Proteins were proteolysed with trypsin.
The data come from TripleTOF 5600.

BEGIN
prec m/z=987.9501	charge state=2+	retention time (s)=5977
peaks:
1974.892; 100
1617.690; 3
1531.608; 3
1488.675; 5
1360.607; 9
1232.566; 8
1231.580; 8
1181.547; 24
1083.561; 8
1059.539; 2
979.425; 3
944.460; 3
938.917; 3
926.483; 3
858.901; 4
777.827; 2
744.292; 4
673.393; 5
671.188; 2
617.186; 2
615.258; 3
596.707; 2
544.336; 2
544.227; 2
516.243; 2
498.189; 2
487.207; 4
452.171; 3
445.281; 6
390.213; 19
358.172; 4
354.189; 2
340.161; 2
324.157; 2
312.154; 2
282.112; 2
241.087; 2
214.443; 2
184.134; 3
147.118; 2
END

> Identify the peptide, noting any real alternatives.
{"NGSVEGAEGDEQEEVQVAK": "high"}

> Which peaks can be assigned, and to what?
  340.161 b4-H2O
  358.172 b4
  445.281 y4
  487.207 b5
  516.243 a6
  544.227 b6
  544.336 y5
  673.393 y6
  858.901 y16++
  979.425 precursor-NH3++
  1059.539 y9
  1231.580 y11
  1360.607 y12
  1488.675 y14
  1974.892 precursor